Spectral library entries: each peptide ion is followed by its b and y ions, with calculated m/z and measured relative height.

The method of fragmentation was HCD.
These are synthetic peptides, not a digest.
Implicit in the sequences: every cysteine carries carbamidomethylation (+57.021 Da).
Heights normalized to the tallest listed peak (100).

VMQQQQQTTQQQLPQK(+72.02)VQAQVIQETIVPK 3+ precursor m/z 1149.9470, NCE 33
147.113 = 14 = y1 / 231.116 = 8 = b2 / 244.166 = 100 = y2 / 343.234 = 27 = y3 / 359.175 = 13 = b3 / 456.318 = 7 = y4 /
487.233 = 10 = b4 / 557.366 = 12 = y5 / 615.292 = 19 = b5 / 686.408 = 8 = y6 / 743.350 = 16 = b6 / 814.467 = 15 = y7 /
871.409 = 18 = b7 / 927.551 = 21 = y8 / 939.538 = 26 = y16++ / 972.457 = 14 = b8 / 996.080 = 7 = y17++ / 1026.619 = 14 = y9 /
1073.504 = 7 = b9 / 1154.678 = 16 = y10 / 1201.563 = 12 = b10 / 1211.611 = 9 = b20++ / 1225.715 = 21 = y11 / 1329.622 = 8 = b11 /
1353.774 = 30 = y12 / 1452.842 = 28 = y13 / 1457.680 = 9 = b12 / 1570.764 = 9 = b13 / 1652.958 = 6 = y14 / 1878.069 = 15 = y16

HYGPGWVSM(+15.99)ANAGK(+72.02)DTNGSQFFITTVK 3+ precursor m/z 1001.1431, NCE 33
147.113 = 58 = y1 / 246.181 = 38 = y2 / 301.130 = 49 = b2 / 347.229 = 44 = y3 / 358.151 = 13 = b3 / 448.277 = 81 = y4 /
512.225 = 23 = b5 / 561.361 = 42 = y5 / 698.305 = 60 = b6 / 708.429 = 47 = y6 / 797.373 = 100 = b7 / 855.497 = 36 = y7 /
884.405 = 25 = b8 / 983.556 = 29 = y8 / 1031.440 = 21 = b9 / 1102.477 = 17 = b10 / 1127.609 = 71 = y10 / 1216.520 = 16 = b11 /
1241.652 = 65 = y11 / 1287.557 = 24 = b12 / 1342.700 = 24 = y12 / 1344.579 = 19 = b13 / 1457.727 = 63 = y13 / 1714.865 = 16 = y15

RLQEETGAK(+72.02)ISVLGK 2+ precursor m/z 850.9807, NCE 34
147.113 = 34 = y1 / 204.134 = 100 = y2 / 317.218 = 63 = y3 / 416.287 = 19 = y4 / 503.319 = 27 = y5 / 543.283 = 33 = b9++ /
616.403 = 11 = y6 / 643.341 = 32 = b11++ / 656.336 = 10 = b5 / 885.442 = 66 = b8 / 1085.559 = 99 = b9 / 1198.643 = 24 = b10 /
1285.675 = 44 = b11 / 1384.743 = 42 = b12 / 1497.827 = 41 = b13 / 1554.849 = 14 = b14

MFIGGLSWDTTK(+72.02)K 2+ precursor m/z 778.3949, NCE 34
147.113 = 7 = y1 / 279.116 = 87 = b2 / 347.229 = 23 = y2 / 392.200 = 6 = b3 / 448.277 = 18 = y3 / 449.222 = 2 = b4 /
506.243 = 3 = b5 / 549.324 = 29 = y4 / 664.351 = 27 = y5 / 850.430 = 23 = y6 / 937.463 = 54 = y7 / 1050.547 = 11 = y8 /
1107.568 = 29 = y9 / 1164.589 = 100 = y10 / 1277.674 = 36 = y11 / 1424.742 = 3 = y12

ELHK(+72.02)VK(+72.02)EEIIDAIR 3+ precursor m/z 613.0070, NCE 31
175.119 = 58 = y1 / 294.179 = 18 = y5++ / 340.192 = 4 = b5++ / 359.240 = 38 = y3 / 440.250 = 14 = b6++ / 474.267 = 82 = y4 /
479.764 = 3 = y8++ / 504.772 = 33 = b7++ / 579.822 = 4 = y9++ / 580.309 = 15 = b4 / 587.351 = 100 = y5 / 679.377 = 37 = b5 /
700.435 = 31 = y6 / 775.409 = 11 = b12++ / 829.478 = 18 = y7 / 879.493 = 23 = b6 / 958.520 = 25 = y8 / 1008.536 = 4 = b7 /
1137.579 = 21 = b8 / 1250.663 = 13 = b9

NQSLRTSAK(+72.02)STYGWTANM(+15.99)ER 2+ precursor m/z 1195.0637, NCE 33
175.119 = 42 = y1 / 565.240 = 22 = y4 / 636.277 = 34 = y5 / 737.325 = 55 = y6 / 858.443 = 16 = b8 / 923.404 = 22 = y7 /
980.425 = 88 = y8 / 1143.489 = 42 = y9 / 1244.536 = 41 = y10 / 1331.568 = 75 = y11 / 1531.685 = 100 = y12